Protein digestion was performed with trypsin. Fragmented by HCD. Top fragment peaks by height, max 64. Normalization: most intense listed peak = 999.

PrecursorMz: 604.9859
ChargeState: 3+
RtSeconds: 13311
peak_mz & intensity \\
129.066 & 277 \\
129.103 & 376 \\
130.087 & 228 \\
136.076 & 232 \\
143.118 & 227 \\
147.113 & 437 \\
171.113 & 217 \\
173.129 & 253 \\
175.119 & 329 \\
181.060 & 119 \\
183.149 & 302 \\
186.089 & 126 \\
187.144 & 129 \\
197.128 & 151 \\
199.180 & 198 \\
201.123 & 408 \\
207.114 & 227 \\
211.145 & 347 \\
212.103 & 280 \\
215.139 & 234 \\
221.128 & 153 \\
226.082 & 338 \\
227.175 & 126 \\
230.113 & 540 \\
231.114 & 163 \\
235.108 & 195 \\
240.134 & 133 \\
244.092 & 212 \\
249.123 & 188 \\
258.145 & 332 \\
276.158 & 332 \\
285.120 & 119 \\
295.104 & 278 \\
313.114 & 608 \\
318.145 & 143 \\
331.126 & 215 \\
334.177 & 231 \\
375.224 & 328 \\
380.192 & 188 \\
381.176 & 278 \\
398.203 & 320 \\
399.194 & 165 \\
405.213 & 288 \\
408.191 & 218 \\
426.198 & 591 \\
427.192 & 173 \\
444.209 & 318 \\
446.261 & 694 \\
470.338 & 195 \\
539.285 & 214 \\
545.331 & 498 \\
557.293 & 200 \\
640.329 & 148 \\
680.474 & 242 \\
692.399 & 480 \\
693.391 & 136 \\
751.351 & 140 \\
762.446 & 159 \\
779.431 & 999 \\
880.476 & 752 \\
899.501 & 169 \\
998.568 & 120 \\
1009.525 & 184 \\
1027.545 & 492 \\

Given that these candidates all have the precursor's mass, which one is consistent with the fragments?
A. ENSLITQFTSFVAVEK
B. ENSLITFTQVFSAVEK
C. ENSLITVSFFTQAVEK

Option A. Looking at matched b and y ions, we get 13 for A, 9 for B and 8 for C.

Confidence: almost certain, 99%
Identified fragments: [(129.10, "y1-H2O"), (130.09, "y1-NH3"), (143.12, "int(VA-CO)"), (147.11, "y1"), (171.11, "int(VA)"), (173.13, "int(SL-CO)"), (187.14, "int(IT-CO)"), (197.13, "int(IT-H2O)"), (199.18, "int(LI-CO)"), (201.12, "int(SL)"), (207.11, "int(SF-CO)"), (212.10, "int(TQ-H2O)"), (215.14, "int(IT)"), (221.13, "int(FT-CO)"), (226.08, "b2-H2O"), (227.18, "int(LI)"), (230.11, "int(TQ)"), (231.11, "int(FT-H2O)"), (235.11, "int(SF)"), (244.09, "b2"), (249.12, "int(FT)"), (258.15, "y2-H2O"), (276.16, "y2"), (313.11, "b3-H2O"), (331.13, "b3"), (334.18, "int(SFV)"), (375.22, "y3"), (405.21, "int(SFVA)"), (426.20, "b4-H2O"), (444.21, "b4"), (446.26, "y4"), (539.29, "b5-H2O"), (545.33, "y5"), (557.29, "b5"), (640.33, "b6-H2O"), (692.40, "y6"), (779.43, "y7"), (880.48, "y8"), (1027.55, "y9")]